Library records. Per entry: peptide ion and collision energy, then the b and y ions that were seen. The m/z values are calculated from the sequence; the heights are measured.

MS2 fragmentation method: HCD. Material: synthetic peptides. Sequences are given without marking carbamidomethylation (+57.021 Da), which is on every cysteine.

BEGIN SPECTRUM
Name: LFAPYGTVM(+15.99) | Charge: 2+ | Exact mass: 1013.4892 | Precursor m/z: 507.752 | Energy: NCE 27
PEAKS
[166.053, 1.000][y1+] [261.160, 0.560][b2+] [265.122, 0.220][y2+] [332.197, 0.150][b3+] [366.169, 0.030][y3+]
[423.191, 0.070][y4+] [586.254, 0.030][y5+] [592.313, 0.010][b5+] [649.334, 0.030][b6+] [683.307, 0.320][y6+]
[750.382, 0.050][b7+] [754.344, 0.210][y7+] [849.451, 0.080][b8+] [901.412, 0.020][y8+]
END SPECTRUM

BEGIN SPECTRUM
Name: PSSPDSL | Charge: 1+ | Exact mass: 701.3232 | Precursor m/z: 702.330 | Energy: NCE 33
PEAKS
[132.102, 0.020][y1+] [185.092, 0.210][b2+] [219.134, 0.120][y2+] [272.124, 0.160][b3+] [334.161, 0.070][y3+]
[431.214, 1.000][y4+] [484.204, 0.130][b5+] [518.246, 0.320][y5+] [571.236, 0.050][b6+]
END SPECTRUM

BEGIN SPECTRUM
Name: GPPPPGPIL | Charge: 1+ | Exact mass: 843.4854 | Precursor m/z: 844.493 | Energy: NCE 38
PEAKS
[155.081, 0.700][b2+] [245.186, 0.010][y2+] [252.134, 0.400][b3+] [342.239, 0.090][y3+] [349.187, 0.270][b4+]
[399.260, 0.050][y4+] [446.240, 0.020][b5+] [496.313, 0.280][y5+] [503.261, 0.040][b6+] [593.366, 1.000][y6+]
[690.419, 0.260][y7+] [787.471, 0.020][y8+]
END SPECTRUM

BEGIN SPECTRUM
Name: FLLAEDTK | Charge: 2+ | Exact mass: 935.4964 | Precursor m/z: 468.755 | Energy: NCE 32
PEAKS
[147.113, 0.060][y1+] [248.160, 0.410][y2+] [261.160, 0.300][b2+] [338.679, 0.010][y6++] [363.187, 0.170][y3+]
[374.244, 0.020][b3+] [492.230, 0.160][y4+] [563.267, 0.440][y5+] [676.351, 1.000][y6+] [789.435, 0.170][y7+]
END SPECTRUM

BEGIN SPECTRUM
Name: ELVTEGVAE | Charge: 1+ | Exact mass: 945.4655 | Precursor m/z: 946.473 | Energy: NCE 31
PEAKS
[148.060, 0.070][y1+] [219.098, 0.300][y2+] [243.134, 1.000][b2+] [342.202, 0.400][b3+] [375.187, 0.110][y4+]
[443.250, 0.160][b4+] [629.314, 0.630][b6+] [728.383, 0.150][b7+]
END SPECTRUM

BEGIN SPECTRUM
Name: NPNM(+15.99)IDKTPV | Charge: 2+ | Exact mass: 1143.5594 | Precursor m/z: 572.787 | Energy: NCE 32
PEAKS
[212.103, 0.090][b2+] [215.139, 1.000][y2+] [316.187, 0.070][y3+] [326.146, 0.020][b3+] [444.282, 0.010][y4+]
[465.721, 0.010][b8++] [473.181, 0.050][b4+] [515.766, 0.100][y9++] [559.309, 0.040][y5+] [586.265, 0.030][b5+]
[672.393, 0.020][y6+] [701.292, 0.040][b6+] [819.428, 0.030][y7+] [829.387, 0.030][b7+] [930.435, 0.090][b8+]
[933.471, 0.010][y8+]
END SPECTRUM

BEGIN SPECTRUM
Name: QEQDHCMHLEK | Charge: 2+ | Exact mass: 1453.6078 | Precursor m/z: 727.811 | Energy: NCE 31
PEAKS
[147.113, 0.450][y1+] [258.108, 0.400][b2+] [276.155, 1.000][y2+] [389.239, 0.730][y3+] [477.718, 0.280][y7++]
[526.298, 0.520][y4+] [533.695, 0.290][b8++] [654.758, 0.500][b10++] [657.339, 0.250][y5+] [817.370, 0.610][y6+]
[954.428, 0.700][y7+] [1069.455, 0.250][y8+]
END SPECTRUM

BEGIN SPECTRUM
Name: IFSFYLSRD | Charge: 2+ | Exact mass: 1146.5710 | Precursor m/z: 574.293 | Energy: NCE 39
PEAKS
[261.160, 0.210][b2+] [290.146, 0.040][y2+] [348.192, 0.050][b3+] [377.178, 0.080][y3+] [490.262, 0.210][y4+]
[653.325, 0.320][y5+] [800.394, 0.170][y6+] [887.426, 1.000][y7+] [1034.494, 0.240][y8+]
END SPECTRUM

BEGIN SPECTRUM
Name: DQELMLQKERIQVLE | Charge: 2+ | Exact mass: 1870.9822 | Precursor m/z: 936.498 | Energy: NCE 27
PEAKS
[148.060, 0.040][y1+] [244.093, 0.420][b2+] [261.145, 0.100][y2+] [360.213, 0.020][y3+] [373.135, 0.690][b3+]
[486.219, 0.570][b4+] [488.271, 0.100][y4+] [617.260, 0.330][b5+] [636.324, 0.080][b10++] [692.866, 0.100][b11++]
[693.892, 0.100][y11++] [730.344, 0.190][b6+] [750.434, 0.250][y12++] [756.896, 0.630][b12++] [806.430, 1.000][b13++]
[814.956, 0.150][y13++] [858.403, 0.080][b7+] [862.972, 0.850][b14++] [878.985, 0.400][y14++] [886.499, 0.300][y7+]
[1014.594, 0.330][y8+] [1115.540, 0.080][b9+] [1142.653, 0.350][y9+] [1255.737, 0.280][y10+] [1271.641, 0.060][b10+]
[1384.725, 0.060][b11+] [1386.777, 0.190][y11+] [1499.861, 0.040][y12+]
END SPECTRUM

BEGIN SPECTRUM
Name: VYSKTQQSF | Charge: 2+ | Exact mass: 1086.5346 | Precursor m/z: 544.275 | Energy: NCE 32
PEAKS
[166.086, 0.400][y1+] [253.118, 0.310][y2+] [263.139, 0.230][b2+] [350.171, 0.040][b3+] [381.177, 0.060][y3+]
[418.219, 0.050][b7++] [509.235, 0.070][y4+] [610.283, 0.030][y5+] [707.372, 0.030][b6+] [738.378, 0.130][y6+]
[825.410, 1.000][y7+] [835.431, 0.070][b7+] [988.473, 0.290][y8+]
END SPECTRUM

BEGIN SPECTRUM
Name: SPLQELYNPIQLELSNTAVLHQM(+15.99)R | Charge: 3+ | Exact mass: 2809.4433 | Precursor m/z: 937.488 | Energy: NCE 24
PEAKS
[185.092, 0.167][b2+] [298.176, 0.222][b3+] [426.235, 0.444][b4+] [450.213, 0.167][y3+] [555.277, 0.444][b5+]
[586.796, 0.056][y10++] [587.272, 0.278][y4+] [643.338, 0.111][y11++] [668.361, 0.500][b6+] [700.356, 0.222][y5+]
[764.401, 0.056][y13++] [799.424, 0.111][y6+] [828.430, 0.111][y14++] [831.425, 0.278][b7+] [870.461, 0.111][y7+]
[933.499, 0.833][y16++] [945.468, 0.278][b8+] [971.509, 0.222][y8+] [990.520, 0.778][y17++] [1072.052, 1.000][y18++]
[1085.552, 0.056][y9+] [1128.594, 0.556][y19++] [1155.604, 0.056][b10+] [1172.584, 0.167][y10+] [1193.115, 0.556][y20++]
[1257.145, 0.278][y21++] [1283.663, 0.056][b11+] [1285.668, 0.111][y11+] [1313.687, 0.111][y22++] [1414.711, 0.056][y12+]
END SPECTRUM

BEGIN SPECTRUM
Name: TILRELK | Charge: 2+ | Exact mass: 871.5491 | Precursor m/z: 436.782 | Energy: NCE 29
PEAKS
[147.113, 0.220][y1+] [215.139, 0.170][b2+] [260.197, 0.210][y2+] [307.187, 0.020][b5++] [329.716, 0.030][y5++]
[386.258, 0.090][y6++] [484.324, 0.090][b4+] [545.341, 0.090][y4+] [613.367, 0.340][b5+] [658.425, 1.000][y5+]
[726.451, 0.190][b6+] [771.509, 0.090][y6+]
END SPECTRUM

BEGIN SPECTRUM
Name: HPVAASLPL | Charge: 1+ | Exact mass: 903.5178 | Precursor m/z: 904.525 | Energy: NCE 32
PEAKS
[229.155, 0.238][y2+] [235.119, 1.000][b2+] [334.187, 0.337][b3+] [405.224, 0.288][b4+] [476.262, 0.413][b5+]
[563.294, 0.513][b6+] [676.378, 0.788][b7+] [767.466, 0.062][y8+] [773.430, 0.125][b8+]
END SPECTRUM